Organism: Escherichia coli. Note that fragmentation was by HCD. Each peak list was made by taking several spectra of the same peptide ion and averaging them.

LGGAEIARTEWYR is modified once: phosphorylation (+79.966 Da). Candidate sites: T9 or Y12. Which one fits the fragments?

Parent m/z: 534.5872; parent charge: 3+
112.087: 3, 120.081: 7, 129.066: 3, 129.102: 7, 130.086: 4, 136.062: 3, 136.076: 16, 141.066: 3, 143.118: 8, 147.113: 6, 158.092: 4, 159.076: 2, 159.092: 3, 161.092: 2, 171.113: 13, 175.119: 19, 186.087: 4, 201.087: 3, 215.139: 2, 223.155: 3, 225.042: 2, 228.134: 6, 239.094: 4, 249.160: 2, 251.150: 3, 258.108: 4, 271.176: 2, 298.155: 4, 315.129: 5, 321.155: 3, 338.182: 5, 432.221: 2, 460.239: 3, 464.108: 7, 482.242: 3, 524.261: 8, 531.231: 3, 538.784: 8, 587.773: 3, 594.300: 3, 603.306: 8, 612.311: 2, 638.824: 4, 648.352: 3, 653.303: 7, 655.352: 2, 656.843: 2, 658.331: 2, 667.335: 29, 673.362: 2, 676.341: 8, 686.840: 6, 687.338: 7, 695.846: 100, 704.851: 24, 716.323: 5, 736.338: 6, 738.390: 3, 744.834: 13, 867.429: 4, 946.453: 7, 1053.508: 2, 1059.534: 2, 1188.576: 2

The modification lies on T9, hence LGGAEIART[Phospho]EWYR. The fragment evidence, y2 at 338.182, y3 at 524.261 and y4 at 653.303, agrees with T9 but not with Y12.

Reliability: 99%
Labelled peaks:
immonium R-NH3	112.087
internal GA	129.066
immonium Y	136.076
a2	143.118
y1-NH3	158.092
immonium W	159.092
b2	171.113
y1	175.119
internal GGA	186.087
internal AE	201.087
b3	228.134
internal GAE	258.108
internal GGAE	315.129
y2-NH3	321.155
y2	338.182
y7-H3PO4^2	482.242
y3	524.261
y7^2	531.231
y8-H3PO4^2	538.784
y8^2	587.773
y9-H3PO4^2	603.306
y10-H3PO4^2	638.824
y4	653.303
y11-H3PO4^2	667.335
y12-H3PO4^2	695.846
y11^2	716.323
y5-H3PO4	736.338
y12^2	744.834